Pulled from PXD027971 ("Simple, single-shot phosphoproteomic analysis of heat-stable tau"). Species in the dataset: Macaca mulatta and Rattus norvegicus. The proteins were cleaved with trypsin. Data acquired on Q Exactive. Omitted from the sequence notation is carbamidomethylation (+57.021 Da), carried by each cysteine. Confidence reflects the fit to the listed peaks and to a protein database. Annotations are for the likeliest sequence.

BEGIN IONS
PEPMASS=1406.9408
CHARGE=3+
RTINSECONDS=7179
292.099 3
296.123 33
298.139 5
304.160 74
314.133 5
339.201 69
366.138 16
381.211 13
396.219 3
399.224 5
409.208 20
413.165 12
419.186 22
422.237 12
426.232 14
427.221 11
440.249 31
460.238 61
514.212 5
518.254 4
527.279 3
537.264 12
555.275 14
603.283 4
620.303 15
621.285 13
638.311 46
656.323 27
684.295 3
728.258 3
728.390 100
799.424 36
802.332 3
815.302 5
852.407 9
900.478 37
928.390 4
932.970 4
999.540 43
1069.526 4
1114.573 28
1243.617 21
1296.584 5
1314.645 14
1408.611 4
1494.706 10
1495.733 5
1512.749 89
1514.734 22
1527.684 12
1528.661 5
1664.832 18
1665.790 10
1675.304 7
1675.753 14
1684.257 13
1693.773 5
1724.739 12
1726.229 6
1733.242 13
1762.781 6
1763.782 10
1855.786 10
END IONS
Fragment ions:
- 296.123: b3-H2O
- 298.139: internal-PAE
- 304.160: y2
- 314.133: b3
- 339.201: internal-PLQ
- 399.224: a4
- 409.208: b4-H2O
- 413.165: internal-PAED
- 419.186: y3
- 426.232: internal-SPLQ
- 427.221: b4
- 440.249: internal-PLQT
- 514.212: internal-PTAED
- 518.254: y4
- 527.279: a5
- 537.264: b5-H2O
- 555.275: b5
- 638.311: b6-H2O
- 656.323: b6
- 728.390: y6
- 799.424: y7
- 900.478: y8
- 999.540: y9
- 1114.573: y10
- 1243.617: y11
- 1314.645: y12
- 1495.733: y14-NH3
- 1512.749: y14
- 1675.753: y15-H2O
- 1693.773: y15
- 1733.242: y33-H3PO4^2
- 1762.781: y16-H3PO4
- 1763.782: y16-H3PO4 M+1
Call: ESPLQTPAEDGSEELGSETSDAKS(+79.97)T(+79.97)PTAEDVTAPLVDER
Estimated probability: 0.20
Other candidates: ESPLQTPAEDGS(+79.97)EELGSETSDAKST(+79.97)PTAEDVTAPLVDER [0.20]; ESPLQTPAEDGSEELGS(+79.97)ETSDAKST(+79.97)PTAEDVTAPLVDER [0.10]; ESPLQTPAEDGSEELGSETS(+79.97)DAKST(+79.97)PTAEDVTAPLVDER [0.10]
Positional isomers that this scan does not fully resolve.
Observed mass: 4217.801 Da